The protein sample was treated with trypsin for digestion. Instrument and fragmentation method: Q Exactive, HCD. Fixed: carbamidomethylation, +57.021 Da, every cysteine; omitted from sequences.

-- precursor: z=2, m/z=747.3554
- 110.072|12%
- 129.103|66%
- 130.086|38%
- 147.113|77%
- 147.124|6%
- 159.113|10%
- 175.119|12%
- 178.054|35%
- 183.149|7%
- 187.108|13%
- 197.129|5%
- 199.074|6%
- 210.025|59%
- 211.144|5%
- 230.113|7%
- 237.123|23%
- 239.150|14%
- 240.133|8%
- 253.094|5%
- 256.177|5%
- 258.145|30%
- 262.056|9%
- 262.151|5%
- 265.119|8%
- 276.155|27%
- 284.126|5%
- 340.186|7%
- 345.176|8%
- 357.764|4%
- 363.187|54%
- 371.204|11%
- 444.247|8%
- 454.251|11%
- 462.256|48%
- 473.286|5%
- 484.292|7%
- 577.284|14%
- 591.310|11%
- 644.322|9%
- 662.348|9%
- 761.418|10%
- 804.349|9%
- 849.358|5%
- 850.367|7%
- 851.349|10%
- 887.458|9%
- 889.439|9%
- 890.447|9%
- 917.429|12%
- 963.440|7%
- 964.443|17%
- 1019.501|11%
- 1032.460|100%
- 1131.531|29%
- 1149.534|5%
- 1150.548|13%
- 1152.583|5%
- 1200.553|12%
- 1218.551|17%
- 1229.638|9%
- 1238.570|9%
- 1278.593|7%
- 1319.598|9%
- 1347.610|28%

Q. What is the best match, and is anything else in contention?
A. VRDLCCIDVSEK 99%

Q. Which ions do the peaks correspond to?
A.
1032.460	b8
147.113	y1
129.103	y1-H2O
363.187	y3
462.256	y4
130.086	y1-NH3
258.145	y2-H2O
1131.531	b9
1347.610	b11
276.155	y2
1218.551	b10
577.284	y5
239.150	b2-NH3
187.108	int VS
1200.553	b10-H2O
917.429	b7
371.204	b3
159.113	int VS-CO
804.349	b6
890.447	a7 13C
644.322	b5
889.439	a7
444.247	y4-H2O
345.176	y3-H2O
484.292	b4
256.177	b2

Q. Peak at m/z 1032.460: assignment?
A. You are looking at b8 at m/z 1032.460, which corresponds to the first 8 residues (VRDLCCID), charge 1+.

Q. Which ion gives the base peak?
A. The peak at m/z 1032.460 comes from b8, that is, the first 8 residues (VRDLCCID), charge 1+.

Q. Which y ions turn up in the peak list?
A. y1, y2, y3, y4 and y5.